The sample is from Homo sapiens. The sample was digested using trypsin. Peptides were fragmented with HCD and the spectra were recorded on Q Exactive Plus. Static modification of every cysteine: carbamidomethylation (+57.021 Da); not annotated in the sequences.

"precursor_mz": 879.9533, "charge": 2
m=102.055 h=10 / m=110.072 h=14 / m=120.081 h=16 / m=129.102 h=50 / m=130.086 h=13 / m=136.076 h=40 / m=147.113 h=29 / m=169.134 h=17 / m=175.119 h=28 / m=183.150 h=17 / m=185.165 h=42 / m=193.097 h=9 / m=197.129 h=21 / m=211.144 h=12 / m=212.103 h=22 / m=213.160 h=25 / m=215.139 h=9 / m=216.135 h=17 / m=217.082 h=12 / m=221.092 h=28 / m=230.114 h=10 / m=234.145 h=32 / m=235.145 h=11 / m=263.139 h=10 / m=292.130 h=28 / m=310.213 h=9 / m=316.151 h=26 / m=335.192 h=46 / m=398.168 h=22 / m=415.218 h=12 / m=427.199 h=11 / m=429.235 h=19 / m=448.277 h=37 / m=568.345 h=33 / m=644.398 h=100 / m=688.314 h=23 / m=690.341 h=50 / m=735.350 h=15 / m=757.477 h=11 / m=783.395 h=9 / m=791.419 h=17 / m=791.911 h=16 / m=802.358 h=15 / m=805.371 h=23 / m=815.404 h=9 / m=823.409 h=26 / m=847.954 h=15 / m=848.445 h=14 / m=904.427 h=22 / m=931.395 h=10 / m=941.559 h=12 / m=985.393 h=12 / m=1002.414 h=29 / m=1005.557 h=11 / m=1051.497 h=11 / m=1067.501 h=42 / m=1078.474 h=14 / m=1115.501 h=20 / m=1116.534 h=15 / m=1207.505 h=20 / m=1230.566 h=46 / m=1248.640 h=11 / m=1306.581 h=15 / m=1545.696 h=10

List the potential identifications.
1. IPNGENETM(ox)IPVLTSK	high, 99%

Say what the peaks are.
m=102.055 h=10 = Imm-E / m=110.072 h=14 = ? / m=120.081 h=16 = ? / m=129.102 h=50 = y1-H2O / m=130.086 h=13 = y1-NH3 / m=136.076 h=40 = ? / m=147.113 h=29 = y1 / m=169.134 h=17 = ? / m=175.119 h=28 = ? / m=183.150 h=17 = a2 / m=185.165 h=42 = ? / m=193.097 h=9 = ? / m=197.129 h=21 = ? / m=211.144 h=12 = b2 / m=212.103 h=22 = ? / m=213.160 h=25 = ? / m=215.139 h=9 = ? / m=216.135 h=17 = y2-H2O / m=217.082 h=12 = ? / m=221.092 h=28 = ? / m=230.114 h=10 = ? / m=234.145 h=32 = y2 / m=235.145 h=11 = ? / m=263.139 h=10 = ? / m=292.130 h=28 = ? / m=310.213 h=9 = int(IPV) / m=316.151 h=26 = ? / m=335.192 h=46 = y3 / m=398.168 h=22 = int(PNGE) / m=415.218 h=12 = ? / m=427.199 h=11 = ? / m=429.235 h=19 = ? / m=448.277 h=37 = y4 / m=568.345 h=33 = ? / m=644.398 h=100 = y6 / m=688.314 h=23 = ? / m=690.341 h=50 = ? / m=735.350 h=15 = ? / m=757.477 h=11 = y7 / m=783.395 h=9 = ? / m=791.419 h=17 = ? / m=791.911 h=16 = ? / m=802.358 h=15 = ? / m=805.371 h=23 = ? / m=815.404 h=9 = ? / m=823.409 h=26 = y15 2+ / m=847.954 h=15 = p-CH4SO 2+ / m=848.445 h=14 = ? / m=904.427 h=22 = ? / m=931.395 h=10 = ? / m=941.559 h=12 = ? / m=985.393 h=12 = b9-NH3 / m=1002.414 h=29 = b9 / m=1005.557 h=11 = y9 / m=1051.497 h=11 = ? / m=1067.501 h=42 = ? / m=1078.474 h=14 = ? / m=1115.501 h=20 = b10 / m=1116.534 h=15 = ? / m=1207.505 h=20 = ? / m=1230.566 h=46 = ? / m=1248.640 h=11 = y11 / m=1306.581 h=15 = ? / m=1545.696 h=10 = ?

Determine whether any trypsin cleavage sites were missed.
Missed sites: 0.

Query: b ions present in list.
b2, b9 and b10.

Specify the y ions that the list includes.
y1, y2, y3, y4, y6, y7, y9, y11 and y15.

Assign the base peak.
The ion at m/z 644.398 is y6, corresponding to the last 6 residues (PVLTSK), charge 1+.